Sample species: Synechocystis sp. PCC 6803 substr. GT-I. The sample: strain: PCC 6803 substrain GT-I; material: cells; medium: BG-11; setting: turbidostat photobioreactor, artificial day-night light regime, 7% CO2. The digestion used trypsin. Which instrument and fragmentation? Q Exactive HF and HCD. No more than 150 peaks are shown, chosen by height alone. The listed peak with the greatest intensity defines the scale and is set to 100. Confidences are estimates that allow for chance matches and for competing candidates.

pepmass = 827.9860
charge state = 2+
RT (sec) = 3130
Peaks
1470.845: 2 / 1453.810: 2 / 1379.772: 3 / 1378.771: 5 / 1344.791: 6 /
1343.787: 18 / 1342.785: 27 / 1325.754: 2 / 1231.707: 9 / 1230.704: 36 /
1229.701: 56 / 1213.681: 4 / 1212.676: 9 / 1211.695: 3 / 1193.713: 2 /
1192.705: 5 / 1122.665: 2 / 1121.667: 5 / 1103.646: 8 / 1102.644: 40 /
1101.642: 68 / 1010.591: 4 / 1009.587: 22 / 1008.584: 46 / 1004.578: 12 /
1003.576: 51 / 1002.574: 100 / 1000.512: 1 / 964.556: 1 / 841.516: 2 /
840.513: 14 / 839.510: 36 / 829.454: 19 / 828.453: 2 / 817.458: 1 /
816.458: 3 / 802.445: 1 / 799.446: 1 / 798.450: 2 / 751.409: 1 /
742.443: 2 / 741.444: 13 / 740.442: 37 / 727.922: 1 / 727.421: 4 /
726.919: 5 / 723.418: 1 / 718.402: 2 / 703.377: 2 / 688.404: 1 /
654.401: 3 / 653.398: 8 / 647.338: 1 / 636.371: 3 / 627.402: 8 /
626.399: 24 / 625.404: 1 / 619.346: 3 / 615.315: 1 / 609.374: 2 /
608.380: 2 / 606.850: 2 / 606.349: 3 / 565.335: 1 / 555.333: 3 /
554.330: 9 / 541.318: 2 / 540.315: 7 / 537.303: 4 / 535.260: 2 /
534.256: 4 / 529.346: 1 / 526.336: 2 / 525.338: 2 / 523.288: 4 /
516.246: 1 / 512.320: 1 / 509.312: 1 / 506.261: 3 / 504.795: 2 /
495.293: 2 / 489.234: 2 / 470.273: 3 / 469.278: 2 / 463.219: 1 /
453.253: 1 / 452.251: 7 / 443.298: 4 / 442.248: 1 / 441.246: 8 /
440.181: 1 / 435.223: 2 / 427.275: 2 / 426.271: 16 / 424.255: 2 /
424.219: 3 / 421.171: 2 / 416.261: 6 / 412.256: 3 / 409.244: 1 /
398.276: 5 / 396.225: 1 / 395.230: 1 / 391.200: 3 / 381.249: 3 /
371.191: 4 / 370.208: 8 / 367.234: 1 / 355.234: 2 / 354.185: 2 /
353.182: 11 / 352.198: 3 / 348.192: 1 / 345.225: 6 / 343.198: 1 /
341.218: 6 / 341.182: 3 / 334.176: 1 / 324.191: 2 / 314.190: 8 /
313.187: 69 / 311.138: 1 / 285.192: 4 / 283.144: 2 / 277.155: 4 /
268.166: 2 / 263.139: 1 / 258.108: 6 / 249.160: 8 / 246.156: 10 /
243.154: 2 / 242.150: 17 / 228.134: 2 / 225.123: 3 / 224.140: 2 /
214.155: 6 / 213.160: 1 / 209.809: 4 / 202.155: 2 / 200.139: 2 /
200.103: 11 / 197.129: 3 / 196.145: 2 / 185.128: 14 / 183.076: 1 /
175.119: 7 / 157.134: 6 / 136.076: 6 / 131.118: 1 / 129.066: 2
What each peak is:
175.119	y1
246.156	y2
345.225	y3
416.261	y4
529.346	y5
626.399	y6
740.442	y7
839.510	y8
1002.574	y9
1101.642	y10
1229.701	y11
1342.785	y12
1470.845	y13
185.128	b2
313.187	b3
426.271	b4
554.330	b5
653.398	b6
816.458	b7
512.320	y5-NH3
609.374	y6-NH3
723.418	y7-NH3
1212.676	y11-NH3
1325.754	y12-NH3
1453.810	y13-NH3
409.244	b4-NH3
537.303	b5-NH3
636.371	b6-NH3
798.450	b7-H2O
157.134	a2
285.192	a3
398.276	a4
526.336	a5
625.404	a6
200.103	int(AQ)
200.139	int(QV-CO)
214.155	int(QL-CO)
228.134	int(QV)
242.150	int(QL)
263.139	int(VY)
341.218	int(LQV)
355.234	int(IAVA)
370.208	int(QLQ)
381.249	int(PIAV)
391.200	int(QVY)
396.225	int(NPIA)
424.255	int(VNPI)
441.246	int(AQLQ)
469.278	int(QLQV)
136.076	imm Y
243.154	int(QL) isotope
314.190	b3 isotope
427.275	b4 isotope
442.248	int(AQLQ) isotope
555.333	b5 isotope
627.402	y6 isotope
654.401	b6 isotope
741.444	y7 isotope
742.443	y7 2nd isotope
799.446	b7-H2O isotope
817.458	b7 isotope
840.513	y8 isotope
841.516	y8 2nd isotope
1003.576	y9 isotope
1004.578	y9 2nd isotope
1102.644	y10 isotope
1103.646	y10 2nd isotope
1213.681	y11-NH3 isotope
1230.704	y11 isotope
1231.707	y11 2nd isotope
1343.787	y12 isotope
1344.791	y12 2nd isotope
Rank 1: IAQLQVYVNPIAVAR
Conf.: 0.99
Chemical formula: C76H127N21O20
Calculated mass: 1653.9566 Da
Mass error: +0.5 ppm
Share of listed intensity explained: 75%
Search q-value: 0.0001
Protein match: CyanoQ (psbQ, P73048)
Species: Synechocystis sp.
Observed mass: 1653.957 Da
Order not shown by the fragments: I1-A2